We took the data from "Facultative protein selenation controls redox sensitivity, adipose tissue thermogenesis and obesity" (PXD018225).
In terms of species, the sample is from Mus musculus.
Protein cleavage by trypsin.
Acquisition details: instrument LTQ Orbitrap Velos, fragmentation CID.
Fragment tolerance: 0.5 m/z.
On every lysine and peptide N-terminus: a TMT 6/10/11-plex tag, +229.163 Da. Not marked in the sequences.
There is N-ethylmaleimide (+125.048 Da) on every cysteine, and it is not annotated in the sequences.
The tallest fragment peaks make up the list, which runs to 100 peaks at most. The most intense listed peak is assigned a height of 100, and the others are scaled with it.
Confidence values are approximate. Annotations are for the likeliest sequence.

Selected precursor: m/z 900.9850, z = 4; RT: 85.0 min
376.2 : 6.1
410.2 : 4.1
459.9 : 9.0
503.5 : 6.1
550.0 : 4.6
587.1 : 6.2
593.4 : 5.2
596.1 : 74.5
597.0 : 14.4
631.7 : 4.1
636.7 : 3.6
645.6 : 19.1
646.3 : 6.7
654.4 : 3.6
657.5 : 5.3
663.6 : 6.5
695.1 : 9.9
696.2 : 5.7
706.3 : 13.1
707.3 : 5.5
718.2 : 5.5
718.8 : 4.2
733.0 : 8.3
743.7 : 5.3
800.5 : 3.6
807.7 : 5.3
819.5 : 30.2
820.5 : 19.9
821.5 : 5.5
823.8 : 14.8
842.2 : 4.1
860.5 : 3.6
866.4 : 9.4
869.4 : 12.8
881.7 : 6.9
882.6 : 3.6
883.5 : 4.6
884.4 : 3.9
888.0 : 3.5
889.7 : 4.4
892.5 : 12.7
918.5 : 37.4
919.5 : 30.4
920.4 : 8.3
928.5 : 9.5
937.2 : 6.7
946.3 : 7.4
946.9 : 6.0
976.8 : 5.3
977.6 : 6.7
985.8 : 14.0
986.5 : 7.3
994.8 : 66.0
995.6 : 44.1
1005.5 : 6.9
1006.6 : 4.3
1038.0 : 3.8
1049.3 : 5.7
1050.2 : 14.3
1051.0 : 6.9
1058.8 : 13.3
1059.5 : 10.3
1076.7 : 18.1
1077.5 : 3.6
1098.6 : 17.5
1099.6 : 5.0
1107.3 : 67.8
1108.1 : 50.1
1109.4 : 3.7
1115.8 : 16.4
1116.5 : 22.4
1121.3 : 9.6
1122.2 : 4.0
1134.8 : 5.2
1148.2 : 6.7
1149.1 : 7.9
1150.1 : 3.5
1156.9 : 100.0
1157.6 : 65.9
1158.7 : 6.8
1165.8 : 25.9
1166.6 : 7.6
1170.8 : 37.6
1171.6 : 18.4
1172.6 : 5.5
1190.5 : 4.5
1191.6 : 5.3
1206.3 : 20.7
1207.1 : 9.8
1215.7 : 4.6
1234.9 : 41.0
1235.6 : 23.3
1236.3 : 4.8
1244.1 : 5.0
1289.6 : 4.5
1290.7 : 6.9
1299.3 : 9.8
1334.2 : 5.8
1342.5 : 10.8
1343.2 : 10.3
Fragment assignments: 376.2 y1, 654.4 y3, 1098.6 y5, 994.8 y12++, 1058.8 y13++, 1107.3 y14++, 1156.9 y15++, 1206.3 y16++, 1234.9 y17++, 866.4 y18+++, 1342.5 y19++, 593.4 b3, 706.3 b4, 819.5 b5, 918.5 b6, 459.9 b6++, 1005.5 b7, 1190.5 b9, 1289.6 b10, 1116.5 b8-NH3, 707.3 b4 M+1, 820.5 b5 M+1, 1006.6 b7 M+1, 1099.6 y5 M+1
Shortlist: {"YAELLVSQGVVN(-17.03)QPEYEEEISKYDK": "60%", "YAELLVSQGVVNQ(-17.03)PEYEEEISKYDK": "15%"}